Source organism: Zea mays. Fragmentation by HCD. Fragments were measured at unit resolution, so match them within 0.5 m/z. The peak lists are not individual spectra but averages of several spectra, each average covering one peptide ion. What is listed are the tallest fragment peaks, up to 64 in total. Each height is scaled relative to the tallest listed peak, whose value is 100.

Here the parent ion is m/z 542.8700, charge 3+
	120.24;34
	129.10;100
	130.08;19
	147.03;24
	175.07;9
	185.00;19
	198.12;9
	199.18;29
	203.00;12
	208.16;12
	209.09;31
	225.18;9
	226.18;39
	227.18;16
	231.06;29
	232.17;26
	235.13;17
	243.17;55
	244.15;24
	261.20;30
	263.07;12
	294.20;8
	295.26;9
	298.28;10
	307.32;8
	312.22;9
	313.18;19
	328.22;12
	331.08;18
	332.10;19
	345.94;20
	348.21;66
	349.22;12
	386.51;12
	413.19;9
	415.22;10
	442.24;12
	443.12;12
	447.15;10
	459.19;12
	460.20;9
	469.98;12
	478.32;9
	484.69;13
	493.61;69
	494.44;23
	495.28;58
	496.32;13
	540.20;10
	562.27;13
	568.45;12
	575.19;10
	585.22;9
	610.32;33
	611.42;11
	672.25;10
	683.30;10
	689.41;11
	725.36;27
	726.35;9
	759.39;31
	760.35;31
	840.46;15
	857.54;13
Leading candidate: NKS(+79.97)FDDDDDFSNK (99%)
Modified residues: phosphorylation on S3; Theoretical neutral mass: 1625.5883 Da; Cleavages seen: 8 of 12; Stretches of unproven order: N1-K2, S3-D5
Matched peaks:
	120.24;34 imm. F
	129.10;100 y1-H2O
	130.08;19 unassigned
	147.03;24 y1
	175.07;9 unassigned
	185.00;19 unassigned
	198.12;9 unassigned
	199.18;29 unassigned
	203.00;12 unassigned
	208.16;12 unassigned
	209.09;31 unassigned
	225.18;9 b2-H2O
	226.18;39 b2-NH3
	227.18;16 unassigned
	231.06;29 unassigned
	232.17;26 unassigned
	235.13;17 unassigned
	243.17;55 b2
	244.15;24 unassigned
	261.20;30 y2
	263.07;12 unassigned
	294.20;8 unassigned
	295.26;9 unassigned
	298.28;10 unassigned
	307.32;8 unassigned
	312.22;9 b3-H3PO4
	313.18;19 unassigned
	328.22;12 unassigned
	331.08;18 unassigned
	332.10;19 unassigned
	345.94;20 unassigned
	348.21;66 y3
	349.22;12 unassigned
	386.51;12 unassigned
	413.19;9 unassigned
	415.22;10 unassigned
	442.24;12 unassigned
	443.12;12 unassigned
	447.15;10 unassigned
	459.19;12 b4-H3PO4
	460.20;9 unassigned
	469.98;12 unassigned
	478.32;9 unassigned
	484.69;13 unassigned
	493.61;69 unassigned
	494.44;23 unassigned
	495.28;58 y4
	496.32;13 y4 13C
	540.20;10 b4-NH3
	562.27;13 unassigned
	568.45;12 unassigned
	575.19;10 unassigned
	585.22;9 unassigned
	610.32;33 y5
	611.42;11 y5 13C
	672.25;10 b5
	683.30;10 unassigned
	689.41;11 unassigned
	725.36;27 y6
	726.35;9 y6 13C
	759.39;31 unassigned
	760.35;31 unassigned
	840.46;15 unassigned
	857.54;13 unassigned